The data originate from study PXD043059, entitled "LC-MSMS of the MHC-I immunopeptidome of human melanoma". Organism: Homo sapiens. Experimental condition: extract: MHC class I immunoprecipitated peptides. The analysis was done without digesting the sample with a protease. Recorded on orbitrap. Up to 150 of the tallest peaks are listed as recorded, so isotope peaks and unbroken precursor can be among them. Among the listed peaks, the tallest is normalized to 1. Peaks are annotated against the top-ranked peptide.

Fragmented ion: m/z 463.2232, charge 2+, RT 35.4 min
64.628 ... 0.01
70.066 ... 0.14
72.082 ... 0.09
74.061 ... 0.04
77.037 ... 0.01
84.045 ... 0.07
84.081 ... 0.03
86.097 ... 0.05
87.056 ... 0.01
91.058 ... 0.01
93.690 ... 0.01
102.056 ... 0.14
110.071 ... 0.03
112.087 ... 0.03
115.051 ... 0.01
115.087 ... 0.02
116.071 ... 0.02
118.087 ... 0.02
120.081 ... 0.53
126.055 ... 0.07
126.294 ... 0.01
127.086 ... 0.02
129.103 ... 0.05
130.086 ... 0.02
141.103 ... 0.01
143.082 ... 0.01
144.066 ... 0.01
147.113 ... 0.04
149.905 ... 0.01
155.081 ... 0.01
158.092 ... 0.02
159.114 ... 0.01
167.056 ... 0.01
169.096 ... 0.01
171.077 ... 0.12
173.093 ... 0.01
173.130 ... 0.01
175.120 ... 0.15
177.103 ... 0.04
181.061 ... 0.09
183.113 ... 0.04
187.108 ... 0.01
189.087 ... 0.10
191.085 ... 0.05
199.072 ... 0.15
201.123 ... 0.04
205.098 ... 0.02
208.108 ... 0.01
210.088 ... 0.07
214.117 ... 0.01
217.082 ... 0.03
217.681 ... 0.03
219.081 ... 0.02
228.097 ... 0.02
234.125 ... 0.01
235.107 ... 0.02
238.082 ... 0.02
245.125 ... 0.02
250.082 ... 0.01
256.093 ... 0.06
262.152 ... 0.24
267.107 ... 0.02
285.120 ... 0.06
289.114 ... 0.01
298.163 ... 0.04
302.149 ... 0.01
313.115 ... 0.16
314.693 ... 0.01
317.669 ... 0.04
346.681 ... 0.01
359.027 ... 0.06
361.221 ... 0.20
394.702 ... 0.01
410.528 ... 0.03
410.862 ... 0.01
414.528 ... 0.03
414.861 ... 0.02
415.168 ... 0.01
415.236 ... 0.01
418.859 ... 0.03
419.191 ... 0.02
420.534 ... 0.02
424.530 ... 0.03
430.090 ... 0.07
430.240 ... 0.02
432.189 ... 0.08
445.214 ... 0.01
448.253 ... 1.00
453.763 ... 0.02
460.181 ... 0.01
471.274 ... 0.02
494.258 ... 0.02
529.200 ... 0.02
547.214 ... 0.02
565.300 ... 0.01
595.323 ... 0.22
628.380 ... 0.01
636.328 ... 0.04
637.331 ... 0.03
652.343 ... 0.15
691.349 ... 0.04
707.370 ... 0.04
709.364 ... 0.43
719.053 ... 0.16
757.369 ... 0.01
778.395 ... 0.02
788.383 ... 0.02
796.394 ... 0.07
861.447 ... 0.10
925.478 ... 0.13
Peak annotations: 175.120 y1 +R, 262.152 y2 +S, 361.221 y3 +V, 448.253 y4 +S, 595.323 y5 +F, 298.163 y5^2, 652.343 y6 +G, 709.364 y7 +G, 796.394 y8 +S, 217.082 b2 +ES, 158.092 y1-17, 245.125 y2-17, 430.240 y4-18, 317.669 y6-18^2, 691.349 y7-18, 778.395 y8-18, 199.072 b2-18, 256.093 b3-18, 313.115 b4-18, 460.181 b5-18, 547.214 b6-18, 102.056 a1, 189.087 a2, 87.056 internal GG-28, 115.051 internal GG, 159.114 internal SV-28, 169.096 internal SV-18, 177.103 internal GF-28, 187.108 internal SV, 205.098 internal GF, 235.107 internal FS, 72.082 imm V, 84.045 imm E-18, 112.087 imm R-17, 120.081 imm F
Top candidate: ESGGFSVSR
Confidence in the match: confident
Calculated mass: 924.4301 Da; Precursor mass error: +1.9 ppm; Intensity explained: 64%; Order not shown by the fragments: none